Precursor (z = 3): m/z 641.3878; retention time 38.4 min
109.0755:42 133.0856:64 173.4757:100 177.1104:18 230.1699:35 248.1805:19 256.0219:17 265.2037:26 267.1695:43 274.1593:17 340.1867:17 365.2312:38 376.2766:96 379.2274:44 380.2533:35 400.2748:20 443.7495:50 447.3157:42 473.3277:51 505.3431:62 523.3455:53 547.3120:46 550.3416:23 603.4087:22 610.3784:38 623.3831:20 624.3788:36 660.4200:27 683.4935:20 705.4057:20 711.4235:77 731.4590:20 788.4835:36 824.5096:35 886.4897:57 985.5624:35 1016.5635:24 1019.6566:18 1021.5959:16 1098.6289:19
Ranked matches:
#1 (tmt)-AVM(ox)PLEVLLTSFK(tmt) - 99%
PTMs: a TMT 6/10/11-plex tag on the N-terminus, oxidation on M3 and a TMT 6/10/11-plex tag on K13 | Elemental formula: C84[13C]8H154N16[15N]2O23S | Monoisotopic mass: 1921.1364 Da | Explained intensity: 34% | Protein: Uncharacterized protein (CHLRE_03g172950v5, A0A2K3DX78) | Taxon: Chlamydomonas reinhardtii | Precursor neutral mass: 1921.142 Da | Residues the ladder does not order: A1-V2, P4-E6
Peak assignments:
109.0755 42 ?
133.0856 64 ?
173.4757 100 ?
177.1104 18 ?
230.1699 35 intact tag
248.1805 19 ?
256.0219 17 ?
265.2037 26 ?
267.1695 43 ?
274.1593 17 ?
340.1867 17 internal PLE
365.2312 38 ?
376.2766 96 y1
379.2274 44 ?
380.2533 35 ?
400.2748 20 b2
443.7495 50 ?
447.3157 42 ?
473.3277 51 ?
505.3431 62 ?
523.3455 53 y2
547.3120 46 b3
550.3416 23 ?
603.4087 22 ?
610.3784 38 y3
623.3831 20 ?
624.3788 36 ?
660.4200 27 ?
683.4935 20 ?
705.4057 20 ?
711.4235 77 y4
731.4590 20 ?
788.4835 36 ?
824.5096 35 y5
886.4897 57 b6
985.5624 35 b7
1016.5635 24 ?
1019.6566 18 ?
1021.5959 16 ?
1098.6289 19 ?

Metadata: The material is from Chlamydomonas reinhardtii. Sample details: material: extracellular vesicles from culture medium. Enzymatic digestion was performed using trypsin. Mass spectrometer Orbitrap Fusion, fragmentation HCD.